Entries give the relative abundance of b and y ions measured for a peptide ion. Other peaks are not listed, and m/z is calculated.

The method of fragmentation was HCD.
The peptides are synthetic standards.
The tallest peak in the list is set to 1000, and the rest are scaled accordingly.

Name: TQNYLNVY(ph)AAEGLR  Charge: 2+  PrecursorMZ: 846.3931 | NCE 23
(175.12 60) y1
(230.11 380) b2
(288.20 10) y2
(344.16 220) b3
(345.22 150) y3
(474.27 80) y4
(507.22 330) b4
(536.74 10) y9²⁺
(545.30 90) y5
(593.29 30) y10²⁺
(616.34 180) y6
(620.30 210) b5
(674.82 20) y11²⁺
(731.84 200) y12²⁺
(734.35 70) b6
(795.87 30) y13²⁺
(833.42 140) b7
(859.37 660) y7
(958.44 310) y8
(1072.48 1000) y9
(1076.44 40) b8
(1147.48 20) b9
(1185.57 590) y10
(1218.52 30) b10
(1347.56 20) b11
(1348.63 240) y11
(1462.67 320) y12

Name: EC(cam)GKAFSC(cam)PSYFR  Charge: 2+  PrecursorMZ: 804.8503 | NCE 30
(175.12 110) y1
(290.08 160) b2
(322.19 70) y2
(347.10 50) b3
(475.20 50) b4
(485.25 40) y3
(546.23 190) b5
(572.28 30) y4
(631.80 120) y10²⁺
(660.31 230) y11²⁺
(669.34 450) y5
(693.30 100) b6
(740.33 200) y12²⁺
(780.33 20) b7
(829.37 260) y6
(916.40 630) y7
(940.37 30) b8
(1063.47 830) y8
(1134.50 1000) y9
(1262.60 60) y10
(1319.62 220) y11

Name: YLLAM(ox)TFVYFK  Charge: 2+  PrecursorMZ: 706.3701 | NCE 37
(147.11 250) y1
(277.15 1000) b2
(294.18 400) y2
(390.24 90) b3
(457.24 630) y3
(461.28 20) b4
(556.31 240) y4
(703.38 190) y5
(804.43 240) y6
(951.46 120) y7
(1022.50 160) y8
(1135.59 100) y9